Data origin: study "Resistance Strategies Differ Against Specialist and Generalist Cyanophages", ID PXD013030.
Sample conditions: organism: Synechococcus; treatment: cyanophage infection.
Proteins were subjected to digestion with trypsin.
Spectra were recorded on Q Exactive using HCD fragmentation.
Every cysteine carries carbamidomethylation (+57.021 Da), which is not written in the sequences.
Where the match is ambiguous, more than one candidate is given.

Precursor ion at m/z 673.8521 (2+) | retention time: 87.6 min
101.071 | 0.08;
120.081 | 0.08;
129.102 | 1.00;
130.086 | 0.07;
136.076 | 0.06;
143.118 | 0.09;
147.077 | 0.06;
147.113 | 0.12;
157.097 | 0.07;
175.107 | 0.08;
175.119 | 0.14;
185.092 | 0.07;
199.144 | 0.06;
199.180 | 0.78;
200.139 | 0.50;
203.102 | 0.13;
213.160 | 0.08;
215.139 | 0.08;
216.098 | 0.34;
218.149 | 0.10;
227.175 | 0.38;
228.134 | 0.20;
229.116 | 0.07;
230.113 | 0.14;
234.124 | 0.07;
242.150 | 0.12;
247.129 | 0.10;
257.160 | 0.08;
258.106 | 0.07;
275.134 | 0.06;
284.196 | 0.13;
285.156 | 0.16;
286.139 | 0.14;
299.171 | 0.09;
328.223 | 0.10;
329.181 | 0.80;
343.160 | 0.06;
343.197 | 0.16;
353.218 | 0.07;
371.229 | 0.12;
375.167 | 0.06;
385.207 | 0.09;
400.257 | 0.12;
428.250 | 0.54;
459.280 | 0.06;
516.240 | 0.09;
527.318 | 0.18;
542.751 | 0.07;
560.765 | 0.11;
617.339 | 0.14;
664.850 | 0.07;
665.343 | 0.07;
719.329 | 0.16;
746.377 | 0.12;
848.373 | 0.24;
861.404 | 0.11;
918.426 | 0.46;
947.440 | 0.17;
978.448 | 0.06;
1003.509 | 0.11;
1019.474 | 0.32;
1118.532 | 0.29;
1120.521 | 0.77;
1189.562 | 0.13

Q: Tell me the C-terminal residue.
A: Arginine (R)

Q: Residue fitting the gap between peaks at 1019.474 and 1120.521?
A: The gap equals 101.047 and corresponds to threonine (T), which has a residue mass of 101.048.

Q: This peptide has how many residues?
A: Its length is 12 residues.

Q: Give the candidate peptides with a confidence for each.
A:
1. LITTGDESQNIR: firm

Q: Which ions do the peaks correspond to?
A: 175.119 (y1), 617.339 (y5), 746.377 (y6), 861.404 (y7), 918.426 (y8), 1019.474 (y9), 1120.521 (y10), 560.765 (y10^2), 227.175 (b2), 328.223 (b3), 199.180 (a2), 664.850 (parent-H2O^2), 101.071 (imm Q)

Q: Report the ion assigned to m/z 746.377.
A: m/z 746.377 = y6; the last 6 residues (ESQNIR), charge 1+.

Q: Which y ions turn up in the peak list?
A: y1, y5, y6, y7, y8, y9 and y10.

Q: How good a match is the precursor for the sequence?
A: Calculation gives m/z 673.8492, hence an error of +4.4 ppm.